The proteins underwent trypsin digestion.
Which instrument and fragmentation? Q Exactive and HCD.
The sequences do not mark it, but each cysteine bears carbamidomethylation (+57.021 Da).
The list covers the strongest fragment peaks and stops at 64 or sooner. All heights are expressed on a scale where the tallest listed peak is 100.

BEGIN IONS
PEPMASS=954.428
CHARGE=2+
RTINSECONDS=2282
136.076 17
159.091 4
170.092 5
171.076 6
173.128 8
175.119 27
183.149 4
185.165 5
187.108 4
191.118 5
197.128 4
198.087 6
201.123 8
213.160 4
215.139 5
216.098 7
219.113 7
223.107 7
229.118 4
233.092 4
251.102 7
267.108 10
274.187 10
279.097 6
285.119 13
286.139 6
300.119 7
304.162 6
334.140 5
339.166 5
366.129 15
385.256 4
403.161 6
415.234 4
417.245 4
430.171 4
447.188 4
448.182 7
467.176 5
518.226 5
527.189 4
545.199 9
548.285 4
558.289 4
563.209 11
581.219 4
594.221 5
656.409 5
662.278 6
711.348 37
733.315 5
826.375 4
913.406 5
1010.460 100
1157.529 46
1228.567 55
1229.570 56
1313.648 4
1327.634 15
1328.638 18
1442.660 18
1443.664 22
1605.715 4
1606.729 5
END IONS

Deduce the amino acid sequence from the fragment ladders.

From precursor m/z 954.428 and charge 2+, the neutral mass comes to 1906.841 Da.

y series, C-terminal end first, starting from the mass of water plus a proton (19.018):
y1 175.119: +156.101 = R
y2 304.162: +129.043 = E
y3 417.245: +113.083 = L/I
y4 548.285: +131.040 = M
y5 711.348: +163.063 = Y
y6 826.375: +115.027 = D
y7 913.406: +87.031 = S
y8 1010.460: +97.054 = P
y9 1157.529: +147.069 = F
y10 1228.567: +71.038 = A
y11 1327.634: +99.067 = V
y12 1442.660: +115.026 = D
y13 1605.715: +163.055 = Y
From the last y ion to the whole peptide (MH+): 302.13 = an unresolved gap

Stepping through the b ions from the N-terminus, beginning from a proton (1.007):
b? 216.098: +215.091 = a gap that fits N + T, or Q + S (order open)
b? 581.219: +365.121 = an unresolved gap

Between the cleavages of b 216.098 and y 1605.715, by the precursor mass: 87.04 = S

Partial sequence: {215.091}SYDVAFPSDYMLER. Mass does not tell L from I, so L stands for either.

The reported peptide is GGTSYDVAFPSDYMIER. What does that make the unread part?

215.091 Da is GGT, whose residues add up to 215.091.
Total: 1906.841 Da calculated, 1906.841 Da from the precursor.

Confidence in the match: 99%
Explained peaks: imm. Y = 136.08; y1 = 175.12; int(AF-CO) = 191.12; b3-H2O = 198.09; b3 = 216.10; int(AF) = 219.11; int(SY-CO) = 223.11; int(SY-H2O) = 233.09; int(SY) = 251.10; int(YD) = 279.10; b4-H2O = 285.12; int(DVA) = 286.14; int(PSD) = 300.12; y2 = 304.16; int(SYD) = 366.13; int(VAFP) = 415.23; y3 = 417.25; int(FPSD) = 447.19; b5-H2O = 448.18; int(TSYD) = 467.18; y4 = 548.29; b6-H2O = 563.21; b6 = 581.22; int(PSDYM) = 594.22; b7-H2O = 662.28; y5 = 711.35; b8-H2O = 733.32; y6 = 826.38; y7 = 913.41; y8 = 1010.46; y9 = 1157.53; y10 = 1228.57; y10 iso1 = 1229.57; y11 = 1327.63; y11 iso1 = 1328.64; y12 = 1442.66; y12 iso1 = 1443.66; y13 = 1605.72; y13 iso1 = 1606.73